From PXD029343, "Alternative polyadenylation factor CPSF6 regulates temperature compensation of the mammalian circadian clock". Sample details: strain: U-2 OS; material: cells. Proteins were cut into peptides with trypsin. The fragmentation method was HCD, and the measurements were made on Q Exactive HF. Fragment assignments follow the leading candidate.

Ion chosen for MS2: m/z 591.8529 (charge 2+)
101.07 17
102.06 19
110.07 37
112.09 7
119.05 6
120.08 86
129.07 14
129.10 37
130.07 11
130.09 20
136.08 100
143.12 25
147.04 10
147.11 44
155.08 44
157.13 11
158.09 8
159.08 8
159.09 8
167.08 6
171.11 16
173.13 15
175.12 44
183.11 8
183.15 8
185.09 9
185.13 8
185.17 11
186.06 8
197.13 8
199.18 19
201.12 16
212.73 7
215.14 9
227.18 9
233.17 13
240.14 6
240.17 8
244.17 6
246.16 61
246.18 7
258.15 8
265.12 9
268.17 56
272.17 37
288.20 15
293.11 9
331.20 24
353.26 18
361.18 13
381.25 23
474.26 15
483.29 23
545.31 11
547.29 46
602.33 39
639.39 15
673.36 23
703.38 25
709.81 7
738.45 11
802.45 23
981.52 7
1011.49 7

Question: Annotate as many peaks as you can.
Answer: 147.11 (y(1) +K); 246.18 (y(2) +V); 547.29 (y(5) +PGM(+15.99)); 703.38 (y(7) +GV); 802.45 (y(8) +V); 155.08 (b(2) +PG); 268.17 (b(3) +L); 381.25 (b(4) +L); 129.10 (y(1)-H2O); 130.09 (y(1)-NH3); 483.29 (y(5)-CH4SO); 639.39 (y(7)-CH4SO); 738.45 (y(8)-CH4SO); 240.17 (a(3)); 353.26 (a(4))

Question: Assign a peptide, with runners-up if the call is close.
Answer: PGLLVGVPGM(+15.99)VK (0.85) / PGLLVGVP(+15.99)GMVK (0.15)
The peaks do not settle the modification site.

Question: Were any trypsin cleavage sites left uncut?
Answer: No missed cleavages.

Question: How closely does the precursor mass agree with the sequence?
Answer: A theoretical m/z of 591.8494 puts the error at +5.9 ppm.